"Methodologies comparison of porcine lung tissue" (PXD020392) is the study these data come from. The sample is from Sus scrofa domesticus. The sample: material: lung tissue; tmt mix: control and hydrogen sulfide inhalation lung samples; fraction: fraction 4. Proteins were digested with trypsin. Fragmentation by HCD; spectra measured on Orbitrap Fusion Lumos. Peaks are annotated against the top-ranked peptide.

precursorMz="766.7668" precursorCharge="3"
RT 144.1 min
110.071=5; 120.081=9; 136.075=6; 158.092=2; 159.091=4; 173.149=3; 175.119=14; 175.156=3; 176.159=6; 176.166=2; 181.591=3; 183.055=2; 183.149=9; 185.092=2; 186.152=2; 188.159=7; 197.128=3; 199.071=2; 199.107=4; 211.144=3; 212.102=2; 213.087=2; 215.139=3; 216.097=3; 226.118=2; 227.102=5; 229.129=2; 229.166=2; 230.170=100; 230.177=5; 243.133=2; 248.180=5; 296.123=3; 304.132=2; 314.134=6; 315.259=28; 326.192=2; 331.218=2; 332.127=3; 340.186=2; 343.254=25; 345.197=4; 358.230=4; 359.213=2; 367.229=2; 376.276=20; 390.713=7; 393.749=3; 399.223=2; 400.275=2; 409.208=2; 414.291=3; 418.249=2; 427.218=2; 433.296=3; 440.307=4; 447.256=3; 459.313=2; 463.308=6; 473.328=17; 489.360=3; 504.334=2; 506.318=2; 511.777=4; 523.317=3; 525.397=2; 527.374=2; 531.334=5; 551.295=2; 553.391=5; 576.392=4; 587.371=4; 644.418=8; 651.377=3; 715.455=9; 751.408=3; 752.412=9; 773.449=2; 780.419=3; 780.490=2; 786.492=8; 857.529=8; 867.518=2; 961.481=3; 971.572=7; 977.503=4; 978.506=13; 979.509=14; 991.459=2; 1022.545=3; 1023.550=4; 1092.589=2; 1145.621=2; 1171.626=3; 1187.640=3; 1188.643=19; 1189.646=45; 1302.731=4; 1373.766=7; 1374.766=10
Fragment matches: 376.28 = y1, 473.33 = y2, 587.37 = y3, 773.45 = y4, 331.22 = b1, 418.25 = b2, 531.33 = b3, 644.42 = b4, 715.46 = b5, 786.49 = b6, 857.53 = b7, 971.57 = b8, 159.09 = imm. W, 230.17 = whole tag
Suggested sequence: [+229.1629]-TSILAAANPIESQWNPK[+229.1629] (prob. 0.99)
Molecular formula: C98[13C]8H170N24[15N]2O30 | Theoretical neutral mass: 2297.2785 Da | Mass error: +0.0 ppm | Stretches of unproven order: P9-Q13
Probably co-isolated: [+229.1629]-LPIPESITGFAR [z=2] - 175.12 = y1, 440.31 = b2, 551.30 = y5, 553.39 = b3, 751.41 = y7, 977.50 = y9, 1187.64 = y11